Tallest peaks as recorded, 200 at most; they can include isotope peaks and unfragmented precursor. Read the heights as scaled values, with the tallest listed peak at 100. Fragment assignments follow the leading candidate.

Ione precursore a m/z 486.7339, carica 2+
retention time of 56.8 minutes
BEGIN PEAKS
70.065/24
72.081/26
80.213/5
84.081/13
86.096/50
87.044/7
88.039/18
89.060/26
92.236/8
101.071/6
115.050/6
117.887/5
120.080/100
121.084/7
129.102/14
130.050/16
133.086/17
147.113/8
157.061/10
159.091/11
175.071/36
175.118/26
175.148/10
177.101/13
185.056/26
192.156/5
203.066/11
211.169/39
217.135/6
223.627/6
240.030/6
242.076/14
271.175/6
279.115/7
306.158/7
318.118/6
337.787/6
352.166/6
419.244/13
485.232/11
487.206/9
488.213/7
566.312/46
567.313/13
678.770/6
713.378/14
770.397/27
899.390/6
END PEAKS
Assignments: y1 +R 175.118, y3 +ML 419.244, y4 +F 566.312, y5 +F 713.378, y6 +G 770.397, b2 +DS 203.066, y2-NH3 271.175, b2-H2O 185.056, b3-H2O 242.076, a1 88.039, a2 175.071, FM internal 279.115, GFF internal 352.166, immonium L/I 86.096, immonium F 120.080, immonium F M+1 121.084, y4 M+1 567.313
Candidates: {"DSGFFMLR": "confident, 99%"}
Protein: mitogen-activated protein kinase kinase kinase (MAP3K5, A0A8C0M897) | Neutral mass: 971.453 Da

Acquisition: In terms of species, the sample is from Canis lupus familiaris. Conditions of this sample: strain: MDCK; material: cells; genotype: FLAG-tagged ASK1 stable expression with tetracycline-inducible Scrib shRNA; extract: biotin switch, anti-FLAG immunoprecipitation of ASK1, trypsin digest. Proteolysis: trypsin. What were the spectra measured on? Q Exactive.